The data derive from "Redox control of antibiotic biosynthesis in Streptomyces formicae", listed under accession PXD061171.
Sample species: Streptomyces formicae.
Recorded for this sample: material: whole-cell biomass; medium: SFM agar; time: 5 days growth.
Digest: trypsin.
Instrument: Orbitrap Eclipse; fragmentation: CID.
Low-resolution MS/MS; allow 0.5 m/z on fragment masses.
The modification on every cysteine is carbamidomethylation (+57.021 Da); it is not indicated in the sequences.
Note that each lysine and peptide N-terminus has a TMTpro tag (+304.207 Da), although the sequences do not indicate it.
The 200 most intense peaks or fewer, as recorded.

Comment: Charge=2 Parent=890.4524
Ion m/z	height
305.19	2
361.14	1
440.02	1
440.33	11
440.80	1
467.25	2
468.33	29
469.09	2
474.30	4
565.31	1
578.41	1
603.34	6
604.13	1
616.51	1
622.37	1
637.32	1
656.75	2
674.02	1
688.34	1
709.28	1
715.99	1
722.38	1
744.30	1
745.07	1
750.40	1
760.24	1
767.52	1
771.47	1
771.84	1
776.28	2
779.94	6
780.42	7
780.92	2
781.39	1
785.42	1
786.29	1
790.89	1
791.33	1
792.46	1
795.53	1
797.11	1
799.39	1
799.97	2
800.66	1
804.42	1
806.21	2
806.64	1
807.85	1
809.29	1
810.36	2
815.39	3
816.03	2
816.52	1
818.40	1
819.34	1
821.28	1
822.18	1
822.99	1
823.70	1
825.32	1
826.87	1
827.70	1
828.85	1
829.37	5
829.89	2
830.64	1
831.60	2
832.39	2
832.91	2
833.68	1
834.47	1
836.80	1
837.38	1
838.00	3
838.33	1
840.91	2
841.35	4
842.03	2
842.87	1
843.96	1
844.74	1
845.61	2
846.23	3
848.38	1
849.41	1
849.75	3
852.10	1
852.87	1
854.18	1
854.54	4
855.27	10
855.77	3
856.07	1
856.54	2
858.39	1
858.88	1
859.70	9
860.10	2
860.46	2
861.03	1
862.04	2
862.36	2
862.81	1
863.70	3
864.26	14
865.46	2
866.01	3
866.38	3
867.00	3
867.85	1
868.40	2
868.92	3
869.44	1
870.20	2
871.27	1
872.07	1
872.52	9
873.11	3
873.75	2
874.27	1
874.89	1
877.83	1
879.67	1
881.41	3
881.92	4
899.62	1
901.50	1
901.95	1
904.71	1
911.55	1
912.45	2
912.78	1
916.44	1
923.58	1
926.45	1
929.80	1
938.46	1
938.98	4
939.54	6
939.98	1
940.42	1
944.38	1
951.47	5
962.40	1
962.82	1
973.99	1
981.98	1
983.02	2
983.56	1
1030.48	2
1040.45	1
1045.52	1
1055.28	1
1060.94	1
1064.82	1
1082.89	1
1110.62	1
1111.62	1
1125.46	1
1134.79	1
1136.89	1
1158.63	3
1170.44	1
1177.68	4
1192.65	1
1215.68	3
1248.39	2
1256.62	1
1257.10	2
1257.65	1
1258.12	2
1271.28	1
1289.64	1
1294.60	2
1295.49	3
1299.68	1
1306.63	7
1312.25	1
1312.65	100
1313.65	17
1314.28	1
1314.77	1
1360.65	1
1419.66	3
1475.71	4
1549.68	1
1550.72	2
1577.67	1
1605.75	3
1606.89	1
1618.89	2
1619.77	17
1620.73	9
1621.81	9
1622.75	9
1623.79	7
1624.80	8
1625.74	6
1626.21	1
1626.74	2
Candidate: YPGGANSPEELWR [very high]
Chemical formula: C74[13C]7H119N19[15N]2O24
Precursor error: -0.6 ppm
Matched intensity: 36%
Protein: Malonyl CoA-acyl carrier protein transacylase (KY5_7336, A0A291QLK1)
Protein's organism: Streptomyces formicae
Measured neutral mass: 1778.890 Da
Order not shown by the fragments: G4-S7, P8-E9
Fragment annotation: y3 = 474.30, y4 = 603.34, y6 = 829.37, y10 = 1158.63, y11 = 1215.68, y12 = 1312.65, b1 = 468.33, b7 = 951.47, b9 = 1177.68, b10 = 1306.63, b11 = 1419.66, b12 = 1605.75, a1 = 440.33, precursor-H2O++ = 881.41, y12 M+1 = 1313.65, b12 M+1 = 1606.89